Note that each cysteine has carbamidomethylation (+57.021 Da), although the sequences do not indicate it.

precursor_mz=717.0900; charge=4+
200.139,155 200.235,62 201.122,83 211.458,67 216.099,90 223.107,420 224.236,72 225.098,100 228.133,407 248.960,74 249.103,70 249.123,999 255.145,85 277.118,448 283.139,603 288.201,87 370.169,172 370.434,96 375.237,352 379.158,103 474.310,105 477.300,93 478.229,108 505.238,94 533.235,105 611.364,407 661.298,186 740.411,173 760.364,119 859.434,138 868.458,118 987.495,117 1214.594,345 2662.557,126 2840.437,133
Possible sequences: {"FEPGQSYAGVVQYSHSQMQEHVSLR with an M+1 precursor": 0.85}
PTMs: none; Molecular formula: C125H186N36O40S; Theoretical neutral mass: 2863.3348 Da; Protein match: Collagen alpha-1(VI) chain (COL6A1, P12109); Residues: 653-677; Organism: Homo sapiens
Fragment ions:
249.12 → a2
283.14 → PGQ internal
277.12 → b2
228.13 → VQ internal
611.36 → y5
375.24 → y3
1214.59 → y10
740.41 → y6
200.14 → VQ-CO internal
868.46 → y7
478.23 → VQYS internal
474.31 → y4
533.24 → PGQSY internal
225.10 → SH internal
216.10 → QS internal
288.20 → y2
201.12 → SL internal

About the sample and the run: The sample is from Homo sapiens. Sample details: material: ectopic endometriotic stromal cells; method: SILAC spike-in standard, Q Exactive LC-MS/MS. The protein sample was treated with trypsin for digestion. Fragmented by HCD.